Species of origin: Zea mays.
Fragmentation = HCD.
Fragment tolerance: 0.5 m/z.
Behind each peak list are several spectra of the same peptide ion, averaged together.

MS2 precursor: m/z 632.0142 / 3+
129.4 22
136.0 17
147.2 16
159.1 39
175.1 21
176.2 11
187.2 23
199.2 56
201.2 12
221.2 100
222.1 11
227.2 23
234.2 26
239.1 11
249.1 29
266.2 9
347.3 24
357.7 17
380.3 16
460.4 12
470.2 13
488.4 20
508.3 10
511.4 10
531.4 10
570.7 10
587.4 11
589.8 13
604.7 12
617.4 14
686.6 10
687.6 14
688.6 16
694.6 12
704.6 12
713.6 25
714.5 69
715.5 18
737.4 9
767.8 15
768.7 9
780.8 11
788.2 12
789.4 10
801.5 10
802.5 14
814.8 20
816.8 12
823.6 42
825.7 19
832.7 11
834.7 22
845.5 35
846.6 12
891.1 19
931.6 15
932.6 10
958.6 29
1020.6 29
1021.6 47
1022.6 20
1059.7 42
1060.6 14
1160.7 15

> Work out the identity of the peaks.
147.2 (y1 +K); 234.2 (y2 +S); 347.3 (y3 +L); 460.4 (y4 +I); 687.6 (y6 +NL); 802.5 (y7 +D); 931.6 (y8 +E); 1059.7 (y9 +Q); 1160.7 (y10 +T); 713.6 (y12++ +HQ); 834.7 (y14++ +EL); 891.1 (y15++ +L); 227.2 (b2 +LL); 604.7 (b10++); 199.2 (a2); 932.6 (y8 13C); 1060.6 (y9 13C)

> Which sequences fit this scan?
LLELHQTQEDNLILSK [0.99]

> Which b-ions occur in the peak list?
b2 and b10.

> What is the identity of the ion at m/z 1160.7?
m/z 1160.7 is labelled y10, which refers to the last 10 residues (TQEDNLILSK), charge 1+.

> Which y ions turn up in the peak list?
y1, y2, y3, y4, y6, y7, y8, y9, y10, y12, y14 and y15.